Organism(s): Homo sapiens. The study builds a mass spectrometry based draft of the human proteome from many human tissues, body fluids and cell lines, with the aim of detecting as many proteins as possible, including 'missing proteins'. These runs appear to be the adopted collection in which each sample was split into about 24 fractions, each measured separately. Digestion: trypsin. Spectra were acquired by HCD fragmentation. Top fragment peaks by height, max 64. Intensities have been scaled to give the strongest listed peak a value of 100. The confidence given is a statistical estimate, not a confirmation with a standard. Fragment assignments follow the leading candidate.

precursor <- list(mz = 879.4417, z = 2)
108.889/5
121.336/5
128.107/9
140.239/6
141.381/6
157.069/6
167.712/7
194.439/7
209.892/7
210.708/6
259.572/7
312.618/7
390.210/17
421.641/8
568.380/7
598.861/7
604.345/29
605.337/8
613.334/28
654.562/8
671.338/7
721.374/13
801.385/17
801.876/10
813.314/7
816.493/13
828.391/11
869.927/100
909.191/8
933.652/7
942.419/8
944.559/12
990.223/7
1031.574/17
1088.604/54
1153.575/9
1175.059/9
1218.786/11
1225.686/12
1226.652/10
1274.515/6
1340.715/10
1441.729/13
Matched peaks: 390.210 (y3 +TNR), 604.345 (y5 +TI), 816.493 (y7 +LV), 944.559 (y8 +Q), 1031.574 (y9 +S), 1088.604 (y10 +G), 1225.686 (y11 +H), 613.334 (y11^2+), 1340.715 (y12 +D), 1441.729 (y13 +T), 721.374 (y13^2+), 801.385 (y14^2+ +C[+57.0215])
Suggested sequence: [+43.0058]-LC[+57.0215]TDHGSQLVTITNR, 0.90
Modifications: carbamylation on the N-terminus and carbamidomethylation on C2; Share of listed intensity explained: 42%; Backbone bonds with an ion: 10 of 14; Source protein: C-type mannose receptor 2 (MRC2, Q9UBG0); Measured neutral mass: 1756.869 Da